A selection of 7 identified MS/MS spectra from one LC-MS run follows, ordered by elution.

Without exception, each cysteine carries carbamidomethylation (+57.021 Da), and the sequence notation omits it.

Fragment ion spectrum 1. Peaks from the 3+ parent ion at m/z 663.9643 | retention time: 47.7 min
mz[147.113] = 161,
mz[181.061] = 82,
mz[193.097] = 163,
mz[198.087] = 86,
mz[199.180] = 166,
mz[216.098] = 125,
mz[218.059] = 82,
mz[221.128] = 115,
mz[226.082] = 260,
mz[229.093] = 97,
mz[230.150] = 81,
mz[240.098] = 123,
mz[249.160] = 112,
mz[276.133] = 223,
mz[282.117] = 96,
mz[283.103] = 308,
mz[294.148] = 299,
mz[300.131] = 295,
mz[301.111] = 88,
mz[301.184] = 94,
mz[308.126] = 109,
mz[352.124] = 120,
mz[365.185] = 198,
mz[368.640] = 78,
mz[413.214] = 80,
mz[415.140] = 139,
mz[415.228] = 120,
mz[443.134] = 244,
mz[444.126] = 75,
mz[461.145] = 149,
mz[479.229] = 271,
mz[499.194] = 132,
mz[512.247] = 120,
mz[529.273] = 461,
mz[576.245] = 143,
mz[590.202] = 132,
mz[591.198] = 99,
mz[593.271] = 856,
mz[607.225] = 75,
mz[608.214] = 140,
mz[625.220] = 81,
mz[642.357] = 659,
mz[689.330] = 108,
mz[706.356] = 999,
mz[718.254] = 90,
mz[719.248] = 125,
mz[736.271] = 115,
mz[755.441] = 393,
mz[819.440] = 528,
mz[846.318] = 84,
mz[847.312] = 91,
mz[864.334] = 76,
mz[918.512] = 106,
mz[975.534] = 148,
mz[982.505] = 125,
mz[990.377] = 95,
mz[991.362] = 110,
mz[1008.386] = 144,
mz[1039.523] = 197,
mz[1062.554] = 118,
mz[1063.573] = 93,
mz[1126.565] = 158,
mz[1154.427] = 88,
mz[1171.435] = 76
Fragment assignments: 147.11 -> y(1), 216.10 -> a(2), 218.06 -> int GC, 226.08 -> b(2)-H2O, 229.09 -> int NN, 230.15 -> y(2)-CH4SO, 276.13 -> int FQ, 283.10 -> b(3)-H2O, 294.15 -> y(2), 300.13 -> int NNA, 301.11 -> b(3), 308.13 -> int SGY, 365.19 -> y(3), 413.21 -> int LNNA, 415.23 -> y(4)-CH4SO, 443.13 -> b(4)-H2O, 461.15 -> b(4), 479.23 -> y(4), 529.27 -> y(5)-CH4SO, 576.25 -> y(5)-NH3, 590.20 -> b(5)-H2O, 593.27 -> y(5), 608.21 -> b(5), 642.36 -> y(6)-CH4SO, 689.33 -> y(6)-NH3, 706.36 -> y(6), 719.25 -> b(6)-NH3, 736.27 -> b(6), 755.44 -> y(7)-CH4SO, 819.44 -> y(7), 846.32 -> b(7)-H2O, 847.31 -> b(7)-NH3, 864.33 -> b(7), 982.51 -> y(8), 990.38 -> b(9)-H2O, 991.36 -> b(9)-NH3, 1008.39 -> b(9), 1039.52 -> y(9), 1062.55 -> y(10)-CH4SO, 1126.57 -> y(10), 1154.43 -> b(10)-NH3
Top hit: ENGCFQQSGYLLNNAM(ox)K 0.99
PTMs: oxidation on M16; From protein: Pregnancy zone protein (Pzp, Q61838); Organism: Mus musculus

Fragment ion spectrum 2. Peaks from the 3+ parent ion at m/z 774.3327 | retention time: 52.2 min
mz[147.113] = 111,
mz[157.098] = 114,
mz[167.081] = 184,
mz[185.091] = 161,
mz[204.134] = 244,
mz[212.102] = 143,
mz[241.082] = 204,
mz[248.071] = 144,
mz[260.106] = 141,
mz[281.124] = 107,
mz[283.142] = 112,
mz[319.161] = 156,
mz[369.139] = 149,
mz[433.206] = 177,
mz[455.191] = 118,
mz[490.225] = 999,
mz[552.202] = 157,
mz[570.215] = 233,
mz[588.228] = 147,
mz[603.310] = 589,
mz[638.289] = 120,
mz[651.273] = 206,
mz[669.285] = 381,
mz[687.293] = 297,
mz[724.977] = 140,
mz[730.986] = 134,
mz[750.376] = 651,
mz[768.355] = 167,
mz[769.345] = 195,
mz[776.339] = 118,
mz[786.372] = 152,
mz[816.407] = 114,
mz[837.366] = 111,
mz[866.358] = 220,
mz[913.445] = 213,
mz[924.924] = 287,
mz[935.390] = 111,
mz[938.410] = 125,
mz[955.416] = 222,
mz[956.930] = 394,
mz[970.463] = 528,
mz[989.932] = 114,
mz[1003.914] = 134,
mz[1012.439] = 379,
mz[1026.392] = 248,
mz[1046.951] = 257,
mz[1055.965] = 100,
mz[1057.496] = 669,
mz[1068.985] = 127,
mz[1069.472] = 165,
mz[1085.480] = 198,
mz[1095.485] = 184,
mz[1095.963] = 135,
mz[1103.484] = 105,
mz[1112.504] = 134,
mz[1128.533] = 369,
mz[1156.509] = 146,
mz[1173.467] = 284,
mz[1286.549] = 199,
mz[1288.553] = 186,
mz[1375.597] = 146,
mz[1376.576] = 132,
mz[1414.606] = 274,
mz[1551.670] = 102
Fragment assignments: 147.11 -> y(1), 204.13 -> y(2), 241.08 -> b(2)-H2O, 248.07 -> int CS, 260.11 -> int VC, 319.16 -> y(3), 369.14 -> b(3)-H2O, 433.21 -> y(4), 455.19 -> int SGYF, 490.23 -> y(5), 570.22 -> b(5)-H2O, 588.23 -> b(5), 603.31 -> y(6), 669.29 -> b(6)-H2O, 687.29 -> b(6), 750.38 -> y(7), 768.36 -> b(7)-H2O, 769.35 -> b(7)-NH3, 786.37 -> b(7), 913.45 -> y(8), 970.46 -> y(9), 1057.50 -> y(10), 1128.53 -> y(11), 1288.55 -> y(12), 1375.60 -> y(13)
Top hit: EEQNSVVCSCASGYFLGNDGK 0.99
PTMs: only the fixed ones; From protein: Coagulation factor X (F10, O88947); Organism: Mus musculus

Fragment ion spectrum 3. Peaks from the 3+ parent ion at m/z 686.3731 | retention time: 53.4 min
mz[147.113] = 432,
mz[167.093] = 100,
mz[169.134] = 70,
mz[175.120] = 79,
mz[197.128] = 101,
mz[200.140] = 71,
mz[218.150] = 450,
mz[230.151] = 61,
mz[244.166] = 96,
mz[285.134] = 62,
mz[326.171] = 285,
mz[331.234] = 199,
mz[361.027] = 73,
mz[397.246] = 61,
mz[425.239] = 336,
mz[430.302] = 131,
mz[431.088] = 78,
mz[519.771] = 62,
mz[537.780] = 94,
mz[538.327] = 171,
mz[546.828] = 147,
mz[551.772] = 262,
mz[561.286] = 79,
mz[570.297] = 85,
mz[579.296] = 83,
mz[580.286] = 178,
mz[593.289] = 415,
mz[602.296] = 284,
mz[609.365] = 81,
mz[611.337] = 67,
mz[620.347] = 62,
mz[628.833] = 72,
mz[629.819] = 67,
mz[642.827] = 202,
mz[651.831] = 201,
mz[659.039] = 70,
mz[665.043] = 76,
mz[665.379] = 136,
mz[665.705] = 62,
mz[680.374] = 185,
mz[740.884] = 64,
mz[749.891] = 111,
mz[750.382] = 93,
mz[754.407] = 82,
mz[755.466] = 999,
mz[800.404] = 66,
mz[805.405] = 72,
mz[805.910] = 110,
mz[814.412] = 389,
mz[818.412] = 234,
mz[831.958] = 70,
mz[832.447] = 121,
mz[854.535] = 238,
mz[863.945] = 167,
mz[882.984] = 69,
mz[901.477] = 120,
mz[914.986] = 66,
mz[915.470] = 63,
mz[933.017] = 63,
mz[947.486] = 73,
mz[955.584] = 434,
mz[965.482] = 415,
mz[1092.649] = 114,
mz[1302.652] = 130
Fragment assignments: 147.11 -> y(1), 169.13 -> int VP-CO, 197.13 -> int VP, 200.14 -> y(2)-H2O, 218.15 -> y(2), 230.15 -> b(2), 285.13 -> int FH, 326.17 -> int PVE, 331.23 -> y(3), 397.25 -> int TVPV, 425.24 -> int VPVE, 430.30 -> y(4), 538.33 -> int PVEVL, 546.83 -> y(10)²⁺, 551.77 -> b(9)²⁺, 593.29 -> b(10)-H2O²⁺, 602.30 -> b(10)²⁺, 609.37 -> int PVEVLA, 642.83 -> b(11)-H2O²⁺, 651.83 -> b(11)²⁺, 665.04 -> precursor-CH4SO³⁺, 665.38 -> precursor-CH4SO³⁺ iso1, 680.37 -> precursor-H2O³⁺, 740.88 -> b(13)-H2O²⁺, 749.89 -> b(13)²⁺, 754.41 -> b(7)-CH4SO, 755.47 -> y(7), 800.40 -> b(7)-H2O, 805.41 -> b(14)-H2O²⁺, 805.91 -> b(14)-H2O²⁺ iso1, 814.41 -> b(14)²⁺, 818.41 -> b(7), 831.96 -> y(15)-H2O²⁺, 854.54 -> y(8), 863.95 -> b(15)²⁺, 901.48 -> b(8)-CH4SO, 947.49 -> b(17)-NH3²⁺, 955.58 -> y(9), 965.48 -> b(8), 1092.65 -> y(10), 1302.65 -> b(11)
Top hit: KTM(ox)QALEFHTVPVEVLAK 0.99
PTMs: oxidation on M3; From protein: Galectin-3-binding protein (Lgals3bp, Q07797); Organism: Mus musculus

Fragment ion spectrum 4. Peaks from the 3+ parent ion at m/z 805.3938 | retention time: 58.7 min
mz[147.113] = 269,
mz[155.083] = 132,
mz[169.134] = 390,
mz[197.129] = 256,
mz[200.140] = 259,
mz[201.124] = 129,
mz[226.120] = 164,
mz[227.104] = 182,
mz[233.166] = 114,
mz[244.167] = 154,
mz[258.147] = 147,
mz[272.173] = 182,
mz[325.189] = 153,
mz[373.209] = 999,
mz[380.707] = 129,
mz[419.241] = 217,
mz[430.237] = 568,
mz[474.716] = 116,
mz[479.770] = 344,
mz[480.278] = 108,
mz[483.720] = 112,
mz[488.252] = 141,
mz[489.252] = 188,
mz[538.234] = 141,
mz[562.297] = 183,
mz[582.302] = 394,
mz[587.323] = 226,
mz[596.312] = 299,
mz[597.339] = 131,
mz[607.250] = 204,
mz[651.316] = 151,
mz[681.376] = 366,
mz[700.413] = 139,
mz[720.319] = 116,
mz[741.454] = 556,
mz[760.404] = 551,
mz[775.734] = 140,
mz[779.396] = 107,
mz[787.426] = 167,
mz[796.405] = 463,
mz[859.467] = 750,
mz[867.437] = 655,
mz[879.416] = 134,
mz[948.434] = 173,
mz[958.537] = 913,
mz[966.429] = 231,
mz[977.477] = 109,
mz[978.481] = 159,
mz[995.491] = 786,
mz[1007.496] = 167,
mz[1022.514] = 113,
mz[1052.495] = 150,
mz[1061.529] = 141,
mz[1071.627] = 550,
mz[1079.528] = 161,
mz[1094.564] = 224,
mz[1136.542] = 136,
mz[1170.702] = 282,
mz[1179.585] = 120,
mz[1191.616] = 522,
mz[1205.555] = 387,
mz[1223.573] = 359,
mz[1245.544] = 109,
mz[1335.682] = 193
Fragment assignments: 169.13 -> int PV-CO, 197.13 -> int PV, 201.12 -> a(2), 258.15 -> int SLG, 272.17 -> y(2), 325.19 -> int PVQ, 419.24 -> y(3), 474.72 -> b(9)-H2O²⁺, 483.72 -> b(9)²⁺, 489.25 -> y(8)-H2O²⁺, 538.23 -> b(5), 582.30 -> y(4), 596.31 -> y(10)²⁺, 651.32 -> b(6), 681.38 -> y(5), 796.41 -> y(6), 867.44 -> y(7), 948.43 -> b(9)-H2O, 966.43 -> b(9), 977.48 -> y(8)-H2O, 978.48 -> y(8)-NH3, 995.49 -> y(8), 1007.50 -> y(18)²⁺, 1079.53 -> b(10), 1094.56 -> y(9), 1136.54 -> b(11), 1191.62 -> y(10), 1205.56 -> b(12)-H2O, 1223.57 -> b(12), 1335.68 -> y(12)
Top hit: LDDGHLNNSLGSPVQADVYFPR 0.99
PTMs: none

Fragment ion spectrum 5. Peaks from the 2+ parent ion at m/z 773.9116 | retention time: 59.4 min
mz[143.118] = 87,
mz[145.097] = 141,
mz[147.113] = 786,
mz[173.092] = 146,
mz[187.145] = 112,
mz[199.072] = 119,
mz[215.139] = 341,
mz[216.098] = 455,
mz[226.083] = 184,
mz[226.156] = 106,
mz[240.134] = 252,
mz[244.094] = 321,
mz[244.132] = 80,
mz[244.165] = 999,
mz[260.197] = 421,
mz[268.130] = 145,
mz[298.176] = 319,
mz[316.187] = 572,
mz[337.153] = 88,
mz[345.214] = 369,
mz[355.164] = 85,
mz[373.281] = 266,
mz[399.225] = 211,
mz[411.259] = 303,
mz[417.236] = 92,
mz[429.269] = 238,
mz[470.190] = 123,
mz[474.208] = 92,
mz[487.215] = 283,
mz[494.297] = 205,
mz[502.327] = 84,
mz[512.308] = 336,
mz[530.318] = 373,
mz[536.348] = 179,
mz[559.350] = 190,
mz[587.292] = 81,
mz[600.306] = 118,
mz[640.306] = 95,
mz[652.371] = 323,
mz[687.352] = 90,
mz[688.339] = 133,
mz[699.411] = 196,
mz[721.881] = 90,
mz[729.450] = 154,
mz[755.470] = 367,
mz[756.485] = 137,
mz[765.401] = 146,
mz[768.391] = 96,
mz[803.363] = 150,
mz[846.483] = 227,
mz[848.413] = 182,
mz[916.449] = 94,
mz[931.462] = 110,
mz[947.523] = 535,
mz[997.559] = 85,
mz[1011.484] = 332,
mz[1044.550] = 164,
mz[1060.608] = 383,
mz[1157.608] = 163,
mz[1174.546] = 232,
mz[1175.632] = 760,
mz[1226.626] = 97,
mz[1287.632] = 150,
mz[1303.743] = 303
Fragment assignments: 147.11 -> y(1), 187.15 -> int LT-CO, 215.14 -> int LT, 216.10 -> a(2), 226.08 -> b(2)-H2O, 244.09 -> b(2), 244.13 -> int KD, 260.20 -> y(2), 355.16 -> b(3)-NH3, 373.28 -> y(3), 470.19 -> b(4)-NH3, 474.21 -> int FYY, 487.22 -> b(4), 536.35 -> y(4), 587.29 -> int FYYL, 600.31 -> b(5), 652.37 -> y(10)²⁺, 699.41 -> y(5), 765.40 -> precursor-NH3²⁺, 846.48 -> y(6), 848.41 -> b(7), 947.52 -> y(7), 1011.48 -> b(8), 1060.61 -> y(8), 1157.61 -> y(9)-H2O, 1174.55 -> b(9), 1175.63 -> y(9), 1287.63 -> b(10), 1303.74 -> y(10)
Top hit: NEKDLTFYYLIK 0.99
PTMs: none; From protein: Pregnancy zone protein (Pzp, Q61838); Organism: Mus musculus

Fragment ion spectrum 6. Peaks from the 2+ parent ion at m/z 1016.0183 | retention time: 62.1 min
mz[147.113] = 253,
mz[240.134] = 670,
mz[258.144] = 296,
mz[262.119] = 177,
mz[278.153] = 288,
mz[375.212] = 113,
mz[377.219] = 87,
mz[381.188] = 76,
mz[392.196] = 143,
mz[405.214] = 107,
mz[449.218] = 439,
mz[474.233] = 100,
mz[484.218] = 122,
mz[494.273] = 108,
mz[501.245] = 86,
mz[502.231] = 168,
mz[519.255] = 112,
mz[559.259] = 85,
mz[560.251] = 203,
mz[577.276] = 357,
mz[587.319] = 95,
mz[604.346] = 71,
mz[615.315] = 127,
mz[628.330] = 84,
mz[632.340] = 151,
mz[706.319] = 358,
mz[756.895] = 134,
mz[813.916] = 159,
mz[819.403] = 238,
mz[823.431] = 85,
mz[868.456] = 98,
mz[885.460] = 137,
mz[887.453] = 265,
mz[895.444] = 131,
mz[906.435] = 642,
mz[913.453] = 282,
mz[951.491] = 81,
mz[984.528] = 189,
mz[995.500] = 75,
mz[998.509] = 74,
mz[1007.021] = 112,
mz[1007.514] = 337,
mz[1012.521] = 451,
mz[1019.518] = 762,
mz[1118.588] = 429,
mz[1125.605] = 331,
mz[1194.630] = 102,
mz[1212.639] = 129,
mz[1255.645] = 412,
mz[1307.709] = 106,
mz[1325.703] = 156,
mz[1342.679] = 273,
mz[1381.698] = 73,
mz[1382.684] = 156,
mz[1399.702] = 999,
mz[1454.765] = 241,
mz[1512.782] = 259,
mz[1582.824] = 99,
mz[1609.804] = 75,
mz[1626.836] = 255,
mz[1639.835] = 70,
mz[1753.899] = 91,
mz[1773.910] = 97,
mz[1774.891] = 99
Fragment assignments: 147.11 -> y(1), 240.13 -> b(3)-H2O, 258.14 -> b(3), 262.12 -> int FN, 278.15 -> y(2), 377.22 -> a(4), 381.19 -> int GSHV, 392.20 -> y(3), 405.21 -> b(4), 449.22 -> y(4), 501.25 -> b(5)-H2O, 502.23 -> b(5)-NH3, 519.26 -> b(5), 560.25 -> y(5)-NH3, 577.28 -> y(5), 604.35 -> a(6), 615.32 -> b(6)-NH3, 628.33 -> y(11)²⁺, 632.34 -> b(6), 706.32 -> y(6), 756.90 -> y(14)²⁺, 813.92 -> y(15)²⁺, 819.40 -> y(7), 885.46 -> a(9), 887.45 -> y(16)²⁺, 895.44 -> b(9)-H2O, 906.44 -> y(8), 913.45 -> b(9), 984.53 -> a(10), 995.50 -> b(10)-NH3, 1007.02 -> precursor-H2O²⁺, 1007.51 -> precursor-NH3²⁺, 1012.52 -> b(10), 1019.52 -> y(9), 1118.59 -> y(10), 1125.61 -> b(11), 1194.63 -> b(12)-H2O, 1212.64 -> b(12), 1255.65 -> y(11), 1307.71 -> b(13)-H2O, 1342.68 -> y(12), 1381.70 -> y(13)-H2O, 1382.68 -> y(13)-NH3, 1399.70 -> y(13), 1454.77 -> b(14), 1512.78 -> y(14), 1582.82 -> b(15), 1609.80 -> y(15)-NH3, 1626.84 -> y(15), 1639.84 -> b(16), 1753.90 -> b(17), 1773.91 -> y(16)
Top hit: GSIFNLGSHVLSLEQGNMK 0.99
PTMs: none; From protein: Pregnancy zone protein (Pzp, Q61838); Organism: Mus musculus

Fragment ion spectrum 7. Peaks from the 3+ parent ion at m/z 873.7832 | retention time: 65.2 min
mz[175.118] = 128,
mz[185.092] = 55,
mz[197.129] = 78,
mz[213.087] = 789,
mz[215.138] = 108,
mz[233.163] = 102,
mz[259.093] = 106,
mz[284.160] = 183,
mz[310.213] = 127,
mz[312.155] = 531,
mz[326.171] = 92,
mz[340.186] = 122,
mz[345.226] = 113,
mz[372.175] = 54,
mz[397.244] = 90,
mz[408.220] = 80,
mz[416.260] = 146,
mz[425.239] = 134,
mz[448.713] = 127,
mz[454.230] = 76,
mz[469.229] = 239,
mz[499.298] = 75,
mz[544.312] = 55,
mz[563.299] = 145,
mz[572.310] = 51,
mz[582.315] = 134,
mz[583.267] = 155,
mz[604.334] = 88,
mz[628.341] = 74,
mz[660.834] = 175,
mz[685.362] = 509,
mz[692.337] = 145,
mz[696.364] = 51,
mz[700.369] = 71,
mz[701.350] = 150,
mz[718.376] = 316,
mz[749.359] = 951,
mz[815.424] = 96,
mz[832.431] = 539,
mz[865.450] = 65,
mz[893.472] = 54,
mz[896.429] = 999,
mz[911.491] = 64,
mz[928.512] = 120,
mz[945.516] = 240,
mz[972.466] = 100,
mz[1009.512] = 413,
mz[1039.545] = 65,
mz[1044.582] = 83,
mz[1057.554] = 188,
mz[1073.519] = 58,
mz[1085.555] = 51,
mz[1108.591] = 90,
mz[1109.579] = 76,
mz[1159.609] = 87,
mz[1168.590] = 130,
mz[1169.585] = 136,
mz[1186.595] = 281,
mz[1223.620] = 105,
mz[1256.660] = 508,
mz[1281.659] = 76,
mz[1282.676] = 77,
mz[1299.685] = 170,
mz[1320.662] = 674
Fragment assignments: 175.12 -> y(1), 185.09 -> int PD-CO, 197.13 -> b(2)-H2O, 213.09 -> int PD, 215.14 -> b(2), 259.09 -> int EE, 310.21 -> b(3)-H2O, 312.16 -> int PDV, 326.17 -> int LPD, 340.19 -> int PLE, 345.23 -> y(3), 372.18 -> int LEE, 416.26 -> y(4), 425.24 -> int LPDV, 448.71 -> y(8)²⁺, 454.23 -> int ENPL, 469.23 -> int PLEE, 499.30 -> y(5)-CH4SO, 563.30 -> y(5), 572.31 -> int PDVLF, 582.32 -> int PLEEL, 604.33 -> b(5), 628.34 -> y(6)-CH4SO, 660.83 -> y(12)²⁺, 685.36 -> y(7)-CH4SO, 692.34 -> y(6), 700.37 -> b(6)-H2O, 701.35 -> b(6)-NH3, 718.38 -> b(6), 749.36 -> y(7), 815.42 -> b(7), 832.43 -> y(8)-CH4SO, 896.43 -> y(8), 911.49 -> b(8)-NH3, 928.51 -> b(8), 945.52 -> y(9)-CH4SO, 1009.51 -> y(9), 1039.55 -> b(9)-H2O, 1044.58 -> y(10)-CH4SO, 1057.55 -> b(9), 1108.59 -> y(10), 1159.61 -> y(11)-CH4SO, 1168.59 -> b(10)-H2O, 1169.59 -> b(10)-NH3, 1186.60 -> b(10), 1223.62 -> y(11), 1256.66 -> y(12)-CH4SO, 1281.66 -> b(11)-H2O, 1299.69 -> b(11), 1320.66 -> y(12)
Top hit: LTLFENPLEELPDVLFGEM(ox)AGLR 0.99
PTMs: oxidation on M19; From protein: Platelet glycoprotein V (Gp5, O08742); Organism: Mus musculus

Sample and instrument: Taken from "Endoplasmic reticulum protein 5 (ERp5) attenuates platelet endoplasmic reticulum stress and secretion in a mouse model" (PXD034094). Material from Mus musculus was analysed. Washed mouse platelets stimulated with thrombin (0.5 U/ml, 5 min); releasate and pellet lysed in SDC, reduced, alkylated, trypsin-digested, StageTip cleanup; nanoLC C18 50 cm, 70 min gradient, Orbitrap DDA top-20 HCD. The sample: genotype: wild type; material: platelet releasate; treatment: thrombin 0.5 U/ml; time: 5 min; sex: male. enzyme=trypsin. Peptides were fragmented with HCD and the spectra were recorded on Q Exactive HF.